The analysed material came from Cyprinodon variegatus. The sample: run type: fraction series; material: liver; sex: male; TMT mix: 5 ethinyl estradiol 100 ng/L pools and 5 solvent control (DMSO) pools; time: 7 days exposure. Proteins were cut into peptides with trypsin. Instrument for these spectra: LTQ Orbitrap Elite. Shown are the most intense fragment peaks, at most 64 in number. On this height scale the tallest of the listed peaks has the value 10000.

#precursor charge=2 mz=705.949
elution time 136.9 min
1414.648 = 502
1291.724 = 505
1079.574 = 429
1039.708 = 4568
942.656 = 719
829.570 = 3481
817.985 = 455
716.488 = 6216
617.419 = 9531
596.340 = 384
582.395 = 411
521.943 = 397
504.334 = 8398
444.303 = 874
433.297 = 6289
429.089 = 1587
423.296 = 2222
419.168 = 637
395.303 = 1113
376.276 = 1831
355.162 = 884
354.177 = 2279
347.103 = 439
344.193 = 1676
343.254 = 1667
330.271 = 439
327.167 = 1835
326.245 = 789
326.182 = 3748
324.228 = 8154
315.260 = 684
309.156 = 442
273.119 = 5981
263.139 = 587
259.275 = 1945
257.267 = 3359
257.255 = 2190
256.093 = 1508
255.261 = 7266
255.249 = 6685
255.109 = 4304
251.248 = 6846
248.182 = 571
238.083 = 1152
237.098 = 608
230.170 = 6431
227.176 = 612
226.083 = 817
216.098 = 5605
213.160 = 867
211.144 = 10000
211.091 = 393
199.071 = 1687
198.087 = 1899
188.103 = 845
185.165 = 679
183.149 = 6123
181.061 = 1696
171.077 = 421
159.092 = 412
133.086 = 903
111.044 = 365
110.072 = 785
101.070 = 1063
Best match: QSGVPLLVLAGK[TMT6plex]
Match confidence: 99%
Elemental formula: C62[13C]4H116N15[15N]O17 | Calculated monoisotopic mass: 1409.8809 Da | Matched intensity: 65% | Cleavages seen: 10 of 11 | From protein: aconitate hydratase (A0A3Q2DEW0) | Organism: Cyprinodon variegatus
Identified fragments: 101.070 [a_1]; 183.149 [internal PL-CO]; 185.165 [internal LV-CO]; 188.103 [a_2]; 198.087 [b_2-H2O]; 199.071 [b_2-NH3]; 211.144 [internal PL]; 213.160 [internal LV]; 216.098 [b_2]; 227.176 [internal LL]; 230.170 [intact tag]; 255.109 [b_3-H2O]; 256.093 [b_3-NH3]; 273.119 [b_3]; 324.228 [internal PLL]; 326.245 [internal LLV]; 354.177 [b_4-H2O]; 355.162 [b_4-NH3]; 376.276 [y_1]; 423.296 [internal VPLL]; 433.297 [y_2]; 504.334 [y_3]; 617.419 [y_4]; 716.488 [y_5]; 829.570 [y_6]; 942.656 [y_7]; 1039.708 [y_8]